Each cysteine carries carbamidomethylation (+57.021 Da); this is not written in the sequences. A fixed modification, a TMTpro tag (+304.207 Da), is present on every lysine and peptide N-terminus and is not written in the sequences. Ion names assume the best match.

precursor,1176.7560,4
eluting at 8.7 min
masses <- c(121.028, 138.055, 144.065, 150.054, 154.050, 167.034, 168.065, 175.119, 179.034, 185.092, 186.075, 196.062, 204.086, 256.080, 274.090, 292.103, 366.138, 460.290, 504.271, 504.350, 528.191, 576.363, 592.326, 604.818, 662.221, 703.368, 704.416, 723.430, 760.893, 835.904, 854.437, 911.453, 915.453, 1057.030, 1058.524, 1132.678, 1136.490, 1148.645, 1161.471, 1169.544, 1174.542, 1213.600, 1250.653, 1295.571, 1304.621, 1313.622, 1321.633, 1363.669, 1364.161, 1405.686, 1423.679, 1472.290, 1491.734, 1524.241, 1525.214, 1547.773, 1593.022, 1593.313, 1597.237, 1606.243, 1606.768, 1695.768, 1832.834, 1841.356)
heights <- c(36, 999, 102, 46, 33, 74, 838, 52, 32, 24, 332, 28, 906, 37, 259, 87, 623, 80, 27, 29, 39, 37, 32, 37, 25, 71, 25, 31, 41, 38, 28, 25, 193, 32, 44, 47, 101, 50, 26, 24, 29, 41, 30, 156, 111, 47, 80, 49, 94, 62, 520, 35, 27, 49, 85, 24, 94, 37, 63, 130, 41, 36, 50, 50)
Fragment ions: 138.055 = HexNAc fragment oxonium | 144.065 = HexNAc fragment oxonium | 168.065 = HexNAc-2H2O oxonium | 175.119 = y1 | 186.075 = HexNAc-H2O oxonium | 204.086 = HexNAc oxonium | 366.138 = HexHexNAc oxonium | 460.290 = y4 | 528.191 = Hex2HexNAc oxonium | 576.363 = b3 | 703.368 = y6 | 723.430 = b4 | 915.453 = y8 | 1174.542 = y10 | 1423.679 = Y1++ | 1525.214 = Y2++ | 1606.243 = Y3++
Candidates, best first:
* GLTFQQNASSMCVPDQDTAIR carrying about 2061 Da of N-glycan of unsettled composition (confidence 90%)
Observed mass: 4702.995 Da

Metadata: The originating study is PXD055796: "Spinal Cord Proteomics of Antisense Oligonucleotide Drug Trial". organism=Homo sapiens. The proteins underwent trypsin digestion. Peptides were fragmented with HCD and the spectra were recorded on Orbitrap Astral.